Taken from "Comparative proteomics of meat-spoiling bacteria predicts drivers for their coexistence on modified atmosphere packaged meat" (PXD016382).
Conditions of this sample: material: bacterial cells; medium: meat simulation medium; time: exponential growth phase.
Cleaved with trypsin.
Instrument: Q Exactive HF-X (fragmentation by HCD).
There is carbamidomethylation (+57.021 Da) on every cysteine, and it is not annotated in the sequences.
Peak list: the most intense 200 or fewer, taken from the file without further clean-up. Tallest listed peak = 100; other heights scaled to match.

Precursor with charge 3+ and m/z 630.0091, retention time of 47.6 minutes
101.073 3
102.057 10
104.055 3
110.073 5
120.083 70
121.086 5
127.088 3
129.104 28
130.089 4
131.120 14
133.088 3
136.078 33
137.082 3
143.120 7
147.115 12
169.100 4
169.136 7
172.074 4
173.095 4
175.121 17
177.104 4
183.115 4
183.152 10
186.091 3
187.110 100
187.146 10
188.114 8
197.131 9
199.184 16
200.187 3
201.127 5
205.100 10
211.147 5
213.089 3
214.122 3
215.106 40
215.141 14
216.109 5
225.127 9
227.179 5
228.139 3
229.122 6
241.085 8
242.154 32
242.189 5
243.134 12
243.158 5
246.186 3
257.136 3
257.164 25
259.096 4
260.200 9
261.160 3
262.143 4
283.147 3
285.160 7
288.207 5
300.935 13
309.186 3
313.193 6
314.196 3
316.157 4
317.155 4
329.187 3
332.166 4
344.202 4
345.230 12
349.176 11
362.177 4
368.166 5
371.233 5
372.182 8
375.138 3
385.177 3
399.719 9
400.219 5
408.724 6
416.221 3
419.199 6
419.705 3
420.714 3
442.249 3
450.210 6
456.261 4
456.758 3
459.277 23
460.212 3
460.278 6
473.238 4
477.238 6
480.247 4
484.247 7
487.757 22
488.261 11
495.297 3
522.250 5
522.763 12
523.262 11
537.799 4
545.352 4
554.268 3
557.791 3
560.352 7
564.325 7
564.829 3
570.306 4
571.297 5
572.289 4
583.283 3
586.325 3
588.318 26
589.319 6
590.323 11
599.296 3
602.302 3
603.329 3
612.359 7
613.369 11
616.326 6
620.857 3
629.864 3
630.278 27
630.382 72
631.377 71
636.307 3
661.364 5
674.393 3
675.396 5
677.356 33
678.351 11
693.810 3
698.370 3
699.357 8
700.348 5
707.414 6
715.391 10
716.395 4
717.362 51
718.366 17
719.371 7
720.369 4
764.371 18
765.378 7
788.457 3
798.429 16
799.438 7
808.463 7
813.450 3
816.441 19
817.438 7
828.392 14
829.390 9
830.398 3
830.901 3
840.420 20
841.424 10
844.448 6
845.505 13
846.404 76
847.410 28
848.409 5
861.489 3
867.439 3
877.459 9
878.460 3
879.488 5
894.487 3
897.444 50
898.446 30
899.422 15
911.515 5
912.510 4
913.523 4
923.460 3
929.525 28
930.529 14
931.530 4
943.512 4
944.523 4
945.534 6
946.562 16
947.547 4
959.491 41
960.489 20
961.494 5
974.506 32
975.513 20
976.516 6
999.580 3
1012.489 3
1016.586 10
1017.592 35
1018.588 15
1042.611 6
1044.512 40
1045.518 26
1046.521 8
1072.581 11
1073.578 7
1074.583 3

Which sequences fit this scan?
LKEMNVTIIEEENGLR (high, 99%)

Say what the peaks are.
E immonium at 102.057; M immonium at 104.055; y1 at 175.121; b2 at 242.189; int. NGL at 285.160; y2 at 288.207; y3 at 345.230; b3 at 371.233; int. IEE at 372.182; int. EMN at 375.138; b7-H2O 2+ at 399.719; b7-H2O 2+ isotope at 400.219; b7 2+ at 408.724; y4-NH3 at 442.249; b8-H2O 2+ at 456.261; b8-H2O 2+ isotope at 456.758; y4 at 459.277; y4 isotope at 460.278; y8 2+ at 480.247; y5-H2O at 570.306; y5-NH3 at 571.297; b10 2+ at 586.325; y5 at 588.318; y5 isotope at 589.319; b5-NH3 at 599.296; b5 at 616.326; b6-NH3 at 698.370; y6-H2O at 699.357; b6 at 715.391; b6 isotope at 716.395; y6 at 717.362; y6 isotope at 718.366; y6 2nd isotope at 719.371; y6 3rd isotope at 720.369; b7-H2O at 798.429; b7-H2O isotope at 799.438; b7 at 816.441; b7 isotope at 817.438; y7-H2O at 828.392; y7-H2O isotope at 829.390; y7-H2O 2nd isotope at 830.398; y7 at 846.404; y7 isotope at 847.410; y7 2nd isotope at 848.409; b8-H2O at 911.515; b8-H2O isotope at 912.510; b8 at 929.525; b8 isotope at 930.529; b8 2nd isotope at 931.530; y8 at 959.491; y8 isotope at 960.489; y8 2nd isotope at 961.494; b9 at 1042.611; y9 at 1072.581; y9 isotope at 1073.578; y9 2nd isotope at 1074.583
Another precursor seems to contribute: DVFGYSLQSDK (2+), giving y1 at 147.115; b2 at 215.106; y2 at 262.143; y3 at 349.176; b3 at 362.177; b4 at 419.199; y4 at 477.238; y5 at 590.323; y6 at 677.356; y7 at 840.420; y8 at 897.444; y9 at 1044.512